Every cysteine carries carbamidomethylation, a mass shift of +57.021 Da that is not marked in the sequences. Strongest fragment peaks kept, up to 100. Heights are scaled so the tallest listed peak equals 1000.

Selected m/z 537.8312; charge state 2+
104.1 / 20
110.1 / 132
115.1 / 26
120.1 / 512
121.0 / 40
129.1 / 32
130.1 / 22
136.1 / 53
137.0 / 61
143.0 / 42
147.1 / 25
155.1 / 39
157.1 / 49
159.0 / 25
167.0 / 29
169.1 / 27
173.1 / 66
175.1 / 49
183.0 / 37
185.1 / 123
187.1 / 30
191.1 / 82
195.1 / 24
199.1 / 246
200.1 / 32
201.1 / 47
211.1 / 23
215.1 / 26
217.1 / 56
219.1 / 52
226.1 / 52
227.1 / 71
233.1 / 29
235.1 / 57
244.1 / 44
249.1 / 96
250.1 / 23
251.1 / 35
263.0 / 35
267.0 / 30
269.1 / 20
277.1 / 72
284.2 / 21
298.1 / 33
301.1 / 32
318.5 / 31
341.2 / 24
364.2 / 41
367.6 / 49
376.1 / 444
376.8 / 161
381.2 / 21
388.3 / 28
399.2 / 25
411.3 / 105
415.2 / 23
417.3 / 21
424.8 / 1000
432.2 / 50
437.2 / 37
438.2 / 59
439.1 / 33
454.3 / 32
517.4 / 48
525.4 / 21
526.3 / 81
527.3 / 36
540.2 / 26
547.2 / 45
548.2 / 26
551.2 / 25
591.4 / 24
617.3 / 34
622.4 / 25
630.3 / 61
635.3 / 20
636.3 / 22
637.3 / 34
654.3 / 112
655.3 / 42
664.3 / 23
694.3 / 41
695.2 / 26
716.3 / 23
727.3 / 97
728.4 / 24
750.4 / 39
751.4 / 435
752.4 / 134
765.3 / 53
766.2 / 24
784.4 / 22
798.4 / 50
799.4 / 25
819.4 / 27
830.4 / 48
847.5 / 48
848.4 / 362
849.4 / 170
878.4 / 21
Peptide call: LIPPQDILR[Label:13C(6)15N(4)], 0.99
PTMs: a heavy SILAC label on R9
Formula: C43[13C]6H85N9[15N]4O13
Error: +0.6 ppm
Share of listed intensity explained: 49%
Bonds covered: 7 of 8
Source protein: Exocyst complex component 4 (EXOC4, Q96A65)
Organism: Homo sapiens
Residues the ladder does not order: none
Interpreted peaks:
- y1-18, 167.0
- y1, 185.1
- a2, 199.1
- b2, 227.1
- y2, 298.1
- y6(2+), 376.1
- y3, 411.3
- y7(2+), 424.8
- y4, 526.3
- y4+i, 527.3
- y5-17, 637.3
- y5, 654.3
- y5+i, 655.3
- b6, 664.3
- y6, 751.4
- y6+i, 752.4
- y7-18, 830.4
- y7, 848.4
- y7+i, 849.4

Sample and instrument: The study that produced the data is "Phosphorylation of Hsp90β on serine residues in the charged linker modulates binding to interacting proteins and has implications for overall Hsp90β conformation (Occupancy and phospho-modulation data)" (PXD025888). The sample was taken from Homo sapiens. The instrument in this experiment was Orbitrap Fusion. Low-resolution MS/MS; allow 0.5 m/z on fragment masses.